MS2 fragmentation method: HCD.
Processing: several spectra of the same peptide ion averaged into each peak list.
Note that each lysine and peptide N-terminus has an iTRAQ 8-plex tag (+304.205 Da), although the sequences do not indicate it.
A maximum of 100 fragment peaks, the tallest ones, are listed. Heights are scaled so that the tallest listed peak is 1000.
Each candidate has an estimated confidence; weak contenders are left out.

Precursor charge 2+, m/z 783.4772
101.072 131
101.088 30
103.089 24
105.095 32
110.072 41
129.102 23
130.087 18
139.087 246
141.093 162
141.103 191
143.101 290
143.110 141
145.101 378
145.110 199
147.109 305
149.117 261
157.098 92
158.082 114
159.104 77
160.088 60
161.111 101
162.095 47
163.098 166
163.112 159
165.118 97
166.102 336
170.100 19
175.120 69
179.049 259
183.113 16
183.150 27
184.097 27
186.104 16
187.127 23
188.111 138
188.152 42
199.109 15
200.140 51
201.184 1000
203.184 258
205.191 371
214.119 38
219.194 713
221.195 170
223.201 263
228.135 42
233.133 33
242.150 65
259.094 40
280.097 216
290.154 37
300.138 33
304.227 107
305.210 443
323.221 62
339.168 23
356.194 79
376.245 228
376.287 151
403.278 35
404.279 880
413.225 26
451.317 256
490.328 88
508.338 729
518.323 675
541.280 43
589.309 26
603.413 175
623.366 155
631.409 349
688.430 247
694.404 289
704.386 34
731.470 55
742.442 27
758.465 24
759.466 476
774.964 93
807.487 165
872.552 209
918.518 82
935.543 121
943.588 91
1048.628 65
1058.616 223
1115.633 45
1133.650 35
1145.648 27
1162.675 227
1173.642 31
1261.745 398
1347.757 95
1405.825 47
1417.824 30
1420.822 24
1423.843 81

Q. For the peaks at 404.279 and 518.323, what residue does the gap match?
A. gap=114.044; residue=asparagine (N); residue mass=114.043

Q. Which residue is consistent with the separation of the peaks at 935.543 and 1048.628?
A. Measured gap 113.085 versus residue mass 113.084: a match to leucine or isoleucine (L/I).

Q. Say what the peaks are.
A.
* 451.317 = y1
* 508.338 = y2
* 623.366 = y3
* 694.404 = y4
* 807.487 = y5
* 935.543 = y6
* 1048.628 = y7
* 1162.675 = y8
* 404.279 = b1
* 518.323 = b2
* 631.409 = b3
* 759.466 = b4
* 872.552 = b5
* 943.588 = b6
* 1058.616 = b7
* 1115.633 = b8
* 918.518 = y6-17
* 1145.648 = y8-17
* 742.442 = b4-17
* 376.287 = a1
* 490.328 = a2
* 603.413 = a3
* 731.470 = a4
* 774.964 = p-17^2+
* 356.194 = internal-NIQ
* 101.072 = imm(Q)
* 305.210 = whole tag

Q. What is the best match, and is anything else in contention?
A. VNIQIADGK 99%

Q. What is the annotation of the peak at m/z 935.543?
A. It is y6 at m/z 935.543: the last 6 residues (QIADGK), charge 1+.

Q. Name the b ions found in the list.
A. b1, b2, b3, b4, b5, b6, b7 and b8.